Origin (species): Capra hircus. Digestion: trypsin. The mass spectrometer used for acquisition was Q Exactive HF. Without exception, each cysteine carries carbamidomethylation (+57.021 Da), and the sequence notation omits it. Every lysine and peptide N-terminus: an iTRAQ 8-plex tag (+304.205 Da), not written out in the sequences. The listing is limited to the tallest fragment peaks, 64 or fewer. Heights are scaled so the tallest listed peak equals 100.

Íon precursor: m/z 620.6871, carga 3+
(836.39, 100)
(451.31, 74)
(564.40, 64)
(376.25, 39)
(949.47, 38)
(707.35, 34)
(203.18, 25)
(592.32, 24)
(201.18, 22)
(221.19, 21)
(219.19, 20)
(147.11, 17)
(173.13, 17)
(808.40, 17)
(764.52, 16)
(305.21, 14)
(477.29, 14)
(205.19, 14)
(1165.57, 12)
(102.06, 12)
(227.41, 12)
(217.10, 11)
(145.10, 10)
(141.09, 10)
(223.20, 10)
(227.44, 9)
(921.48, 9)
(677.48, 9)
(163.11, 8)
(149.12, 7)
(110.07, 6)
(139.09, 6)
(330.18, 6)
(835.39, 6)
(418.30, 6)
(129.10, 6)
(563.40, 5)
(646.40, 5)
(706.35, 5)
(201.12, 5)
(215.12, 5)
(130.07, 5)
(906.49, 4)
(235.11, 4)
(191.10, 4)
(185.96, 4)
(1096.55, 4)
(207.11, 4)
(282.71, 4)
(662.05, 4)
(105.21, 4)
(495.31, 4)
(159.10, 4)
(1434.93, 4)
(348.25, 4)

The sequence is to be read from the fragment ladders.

With m/z 620.6871 and charge 3+, the precursor has a neutral mass of 1859.039 Da.

y ions read from the C-terminal end; the starting point is water plus a proton (19.018):
y1 451.31: +432.29 = K(+304.21)
y2 564.40: +113.09 = L/I
y3 677.48: +113.08 = L/I
y4 764.52: +87.04 = S
Last y ion to whole peptide (MH+): 1095.53 = an open gap

Here is the b series, read from the N-terminus and starting from a proton (1.007):
b1 376.25: +375.24 = A with the terminal +304.21
b2 477.29: +101.04 = T
b3 592.32: +115.03 = maybe D
b4 707.35: +115.03 = D
b5 836.39: +129.04 = E
b6 949.47: +113.08 = L/I
b7 1096.55: +147.08 = F

Reading, N- to C-terminus: AT(115.03 Da)DELFSLLK (unresolved stretches are given as masses). L = Leu or Ile.

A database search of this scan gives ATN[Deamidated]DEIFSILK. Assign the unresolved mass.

115.03 = N[Deamidated] (calculated 115.027)
The peptide's calculated mass is 1859.050 Da.

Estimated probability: 0.99
Fragment matches: 102.06 (Imm-E) | 173.13 (int. SI-28) | 201.12 (int. SI) | 207.11 (int. FS-28) | 217.10 (int. FS-18) | 235.11 (int. FS) | 282.71 (y2^2) | 305.21 (whole tag) | 348.25 (a1) | 376.25 (b1) | 451.31 (y1) | 477.29 (b2) | 564.40 (y2) | 592.32 (b3) | 677.48 (y3) | 707.35 (b4) | 764.52 (y4) | 808.40 (a5) | 836.39 (b5) | 921.48 (a6) | 949.47 (b6) | 1096.55 (b7) | 1165.57 (b8-18)